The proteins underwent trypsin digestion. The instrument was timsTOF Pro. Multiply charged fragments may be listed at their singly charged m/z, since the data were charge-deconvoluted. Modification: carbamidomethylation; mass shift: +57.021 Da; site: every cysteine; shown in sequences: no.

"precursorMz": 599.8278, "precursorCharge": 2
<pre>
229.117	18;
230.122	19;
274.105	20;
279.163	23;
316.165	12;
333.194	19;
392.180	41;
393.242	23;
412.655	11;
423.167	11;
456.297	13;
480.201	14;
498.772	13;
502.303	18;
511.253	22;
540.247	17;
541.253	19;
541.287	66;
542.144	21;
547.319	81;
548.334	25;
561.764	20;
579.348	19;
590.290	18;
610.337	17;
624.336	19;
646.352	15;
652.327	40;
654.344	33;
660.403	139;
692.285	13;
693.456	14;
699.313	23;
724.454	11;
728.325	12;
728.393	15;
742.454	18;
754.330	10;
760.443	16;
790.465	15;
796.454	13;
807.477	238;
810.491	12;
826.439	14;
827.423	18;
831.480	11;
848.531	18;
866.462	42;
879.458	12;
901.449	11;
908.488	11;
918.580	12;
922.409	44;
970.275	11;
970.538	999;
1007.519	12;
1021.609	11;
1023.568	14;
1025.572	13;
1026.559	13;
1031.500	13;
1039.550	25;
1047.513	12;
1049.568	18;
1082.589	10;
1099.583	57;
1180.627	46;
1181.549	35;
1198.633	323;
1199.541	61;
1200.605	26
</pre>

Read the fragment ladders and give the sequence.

The neutral mass of the precursor (m/z 599.8278, 2+) is 1197.641 Da.

The y ladder begins at 19.018 (water plus a proton) and is read from the C-terminus:
y2 333.194: +314.176 = a gap consistent with K + W
y? 547.319: +214.125 = a gap consistent with L/I + T
y? 660.403: +113.084 = L/I
y? 807.477: +147.074 = F
y? 970.538: +163.061 = Y
y? 1099.583: +129.045 = E
Delta mass, final y ion to intact peptide (MH+): 99.07 = V

b ions, from the N-terminus, starting at a proton (1.007):
b2 229.117: +228.110 = a gap consistent with D + L/I, or E + V, or M + P
b3 392.180: +163.063 = Y
b5 652.327: +260.147 = a gap consistent with F + L/I
b? 866.462: +214.135 = a gap consistent with L/I + T
Going from the last b ion to the whole peptide (MH+ minus water): 314.18 = a gap consistent with K + W

What the steps support is VEYFL<gap 214.135><gap 314.176>; they leave the rest open. Mass does not tell L from I, so L stands for either.

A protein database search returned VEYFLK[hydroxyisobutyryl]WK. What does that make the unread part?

214.135 = K[hydroxyisobutyryl] (calculated 214.132)
314.176 = WK (calculated 314.174)
The peptide's calculated mass is 1197.643 Da.

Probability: 90%
Peak identities:
333.19	y2 +WK
547.32	y3 +K[hydroxyisobutyryl]
660.40	y4 +L
807.48	y5 +F
970.54	y6 +Y
1099.58	y7 +E
229.12	b2 +VE
392.18	b3 +Y
652.33	b5 +FL
866.46	b6 +K[hydroxyisobutyryl]
316.17	y2-NH3
790.47	y5-NH3
541.29	y7-H2O(2+)
624.34	a5